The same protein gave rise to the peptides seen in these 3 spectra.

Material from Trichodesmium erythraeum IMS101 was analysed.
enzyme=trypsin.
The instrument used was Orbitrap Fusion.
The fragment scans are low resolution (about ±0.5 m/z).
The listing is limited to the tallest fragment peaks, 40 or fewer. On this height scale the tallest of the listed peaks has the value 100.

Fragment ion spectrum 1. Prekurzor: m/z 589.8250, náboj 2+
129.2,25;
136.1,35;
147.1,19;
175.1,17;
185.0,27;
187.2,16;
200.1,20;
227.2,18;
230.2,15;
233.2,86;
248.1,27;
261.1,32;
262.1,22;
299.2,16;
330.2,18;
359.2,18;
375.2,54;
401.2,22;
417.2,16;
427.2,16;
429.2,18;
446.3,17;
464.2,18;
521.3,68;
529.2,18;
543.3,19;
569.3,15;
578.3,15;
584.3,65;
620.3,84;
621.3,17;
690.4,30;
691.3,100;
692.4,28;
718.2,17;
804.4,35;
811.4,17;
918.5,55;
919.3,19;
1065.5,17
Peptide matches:
#1 LFNLAVGSETK | confident
Matched peaks:
129.2,25 y1-H2O;
136.1,35 none;
147.1,19 y1;
175.1,17 none;
185.0,27 none;
187.2,16 none;
200.1,20 none;
227.2,18 none;
230.2,15 y2-H2O;
233.2,86 a2;
248.1,27 y2;
261.1,32 b2;
262.1,22 none;
299.2,16 none;
330.2,18 none;
359.2,18 y3-H2O;
375.2,54 b3;
401.2,22 none;
417.2,16 none;
427.2,16 none;
429.2,18 none;
446.3,17 y4-H2O;
464.2,18 y4;
521.3,68 y5;
529.2,18 none;
543.3,19 none;
569.3,15 none;
578.3,15 none;
584.3,65 none;
620.3,84 y6;
621.3,17 y6 13C;
690.4,30 none;
691.3,100 y7;
692.4,28 y7 13C;
718.2,17 none;
804.4,35 y8;
811.4,17 none;
918.5,55 y9;
919.3,19 y9 13C;
1065.5,17 y10

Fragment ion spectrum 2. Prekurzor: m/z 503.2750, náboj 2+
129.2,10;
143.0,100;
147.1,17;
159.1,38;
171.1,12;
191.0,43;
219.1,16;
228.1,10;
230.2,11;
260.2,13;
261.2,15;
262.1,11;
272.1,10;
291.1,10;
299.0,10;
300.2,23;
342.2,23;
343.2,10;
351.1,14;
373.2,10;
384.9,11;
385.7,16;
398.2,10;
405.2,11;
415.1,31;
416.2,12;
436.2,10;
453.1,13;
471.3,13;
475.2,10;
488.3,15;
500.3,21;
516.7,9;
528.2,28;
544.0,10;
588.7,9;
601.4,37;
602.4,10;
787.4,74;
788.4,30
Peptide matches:
#1 SMWLDLIK | confident
Matched peaks:
129.2,10 none;
143.0,100 none;
147.1,17 y1;
159.1,38 imm W;
171.1,12 none;
191.0,43 a2;
219.1,16 b2;
228.1,10 none;
230.2,11 none;
260.2,13 y2;
261.2,15 none;
262.1,11 none;
272.1,10 none;
291.1,10 none;
299.0,10 none;
300.2,23 none;
342.2,23 none;
343.2,10 none;
351.1,14 none;
373.2,10 y3;
384.9,11 none;
385.7,16 none;
398.2,10 none;
405.2,11 b3;
415.1,31 none;
416.2,12 none;
436.2,10 none;
453.1,13 none;
471.3,13 y4-NH3;
475.2,10 none;
488.3,15 y4;
500.3,21 b4-H2O;
516.7,9 none;
528.2,28 none;
544.0,10 none;
588.7,9 none;
601.4,37 y5;
602.4,10 y5 13C;
787.4,74 y6;
788.4,30 y6 13C

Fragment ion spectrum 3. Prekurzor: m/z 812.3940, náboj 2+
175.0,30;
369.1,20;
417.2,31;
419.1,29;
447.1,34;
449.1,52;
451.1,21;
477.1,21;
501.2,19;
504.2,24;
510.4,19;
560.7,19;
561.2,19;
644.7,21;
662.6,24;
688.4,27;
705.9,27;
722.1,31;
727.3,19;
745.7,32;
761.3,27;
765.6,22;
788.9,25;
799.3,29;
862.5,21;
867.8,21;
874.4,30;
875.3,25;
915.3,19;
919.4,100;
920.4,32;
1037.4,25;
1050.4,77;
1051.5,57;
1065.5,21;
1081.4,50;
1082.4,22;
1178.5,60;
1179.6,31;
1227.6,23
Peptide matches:
#1 FGLQQMGTNETELR | confident
Matched peaks:
175.0,30 y1;
369.1,20 none;
417.2,31 y3;
419.1,29 none;
447.1,34 none;
449.1,52 none;
451.1,21 y8-H2O++;
477.1,21 none;
501.2,19 y4-NH3;
504.2,24 none;
510.4,19 none;
560.7,19 none;
561.2,19 none;
644.7,21 none;
662.6,24 none;
688.4,27 none;
705.9,27 none;
722.1,31 none;
727.3,19 none;
745.7,32 none;
761.3,27 y6;
765.6,22 none;
788.9,25 none;
799.3,29 none;
862.5,21 y7;
867.8,21 none;
874.4,30 none;
875.3,25 none;
915.3,19 none;
919.4,100 y8;
920.4,32 y8 13C;
1037.4,25 none;
1050.4,77 y9;
1051.5,57 y9 13C;
1065.5,21 none;
1081.4,50 none;
1082.4,22 none;
1178.5,60 y10;
1179.6,31 y10 13C;
1227.6,23 none

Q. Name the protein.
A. Methyltransferase FkbM family (Tery_1754, Q114R0).

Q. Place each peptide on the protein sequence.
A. SMWLDLIK (168-175), LFNLAVGSETK (325-335), FGLQQMGTNETELR (427-440).

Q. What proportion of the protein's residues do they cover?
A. Of the 488 residues in the protein, the peptides cover 33, or 7%.